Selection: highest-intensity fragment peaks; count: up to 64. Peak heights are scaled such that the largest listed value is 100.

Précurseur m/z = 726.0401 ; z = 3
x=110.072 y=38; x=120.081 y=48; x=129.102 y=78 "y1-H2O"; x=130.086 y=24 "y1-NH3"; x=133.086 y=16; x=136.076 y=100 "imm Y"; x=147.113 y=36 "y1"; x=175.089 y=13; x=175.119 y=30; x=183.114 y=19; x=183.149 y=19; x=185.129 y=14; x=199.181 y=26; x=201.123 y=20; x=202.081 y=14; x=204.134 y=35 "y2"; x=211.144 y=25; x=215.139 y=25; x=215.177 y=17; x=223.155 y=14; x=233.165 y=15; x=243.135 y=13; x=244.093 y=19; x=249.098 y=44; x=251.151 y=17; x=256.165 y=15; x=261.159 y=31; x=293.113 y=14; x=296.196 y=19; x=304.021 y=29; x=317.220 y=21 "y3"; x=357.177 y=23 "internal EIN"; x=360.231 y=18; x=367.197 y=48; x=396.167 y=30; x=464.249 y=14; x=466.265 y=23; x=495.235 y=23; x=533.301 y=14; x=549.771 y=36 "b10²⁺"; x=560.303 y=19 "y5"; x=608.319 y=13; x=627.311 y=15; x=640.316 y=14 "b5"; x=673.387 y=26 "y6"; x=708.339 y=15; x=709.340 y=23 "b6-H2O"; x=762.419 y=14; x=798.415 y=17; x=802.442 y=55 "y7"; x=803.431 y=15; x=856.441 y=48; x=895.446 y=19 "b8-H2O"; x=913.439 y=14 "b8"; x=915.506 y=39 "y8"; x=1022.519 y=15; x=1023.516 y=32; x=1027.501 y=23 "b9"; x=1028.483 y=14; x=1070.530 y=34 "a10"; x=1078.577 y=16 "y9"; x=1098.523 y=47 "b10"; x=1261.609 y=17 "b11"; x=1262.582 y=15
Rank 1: RPAWESVSNAYIEINEIGK
Match confidence: 99%
Elemental formula: C97H150N26O31
Calculated mass: 2175.0960 Da
Error: +1.1 ppm
Share of listed intensity explained: 43%
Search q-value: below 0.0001
Protein: Type VI secretion system (T6SS), amidase effector protein 4 (HCBAA847_1560, A0AAI8QHG7)
Position in protein: 13-31
Order not shown by the fragments: R1-E5, S6-S8, N15-E16

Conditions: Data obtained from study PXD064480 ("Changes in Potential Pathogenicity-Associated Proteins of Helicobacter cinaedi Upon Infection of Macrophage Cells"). The biological material was derived from Helicobacter cinaedi CCUG 18818 = ATCC BAA-847. Recorded for this sample: strain: ATCC BAA-847. Digest: trypsin. The mass spectrometer was Q Exactive HF.